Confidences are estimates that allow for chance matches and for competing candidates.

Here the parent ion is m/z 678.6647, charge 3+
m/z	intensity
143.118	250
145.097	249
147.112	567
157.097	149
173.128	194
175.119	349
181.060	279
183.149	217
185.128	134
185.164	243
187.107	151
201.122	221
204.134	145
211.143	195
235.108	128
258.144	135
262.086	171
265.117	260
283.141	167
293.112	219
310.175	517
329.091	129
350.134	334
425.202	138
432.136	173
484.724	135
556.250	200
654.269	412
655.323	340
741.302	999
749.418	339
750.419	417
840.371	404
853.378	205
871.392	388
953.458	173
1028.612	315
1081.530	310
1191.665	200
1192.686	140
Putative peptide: GVDFHVSEPLLVSGGDDYK - very high, 99%
Bond coverage: 12 of 18 | Protein: Coatomer subunit alpha (PHATRDRAFT_21929, B7G4Z7) | Protein's organism: Phaeodactylum tricornutum | Residues whose order the peaks leave open: G1-V2, D3-H5, S7-E8, G14-D16
What each peak is: y1 147.112, y2 310.175, y3 425.202, y6 654.269, y7 741.302, y8 840.371, y9 953.458, b2 157.097, b5 556.250, b6 655.323, b8 871.392, b9++ 484.724, b10 1081.530, b8-H2O 853.378, int. PL-CO 183.149, int. VS 187.107, int. PL 211.143

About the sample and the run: The sample under study is from Phaeodactylum tricornutum. Sample conditions: material: cells. Digestion was done with trypsin. Data were collected on Q Exactive Plus.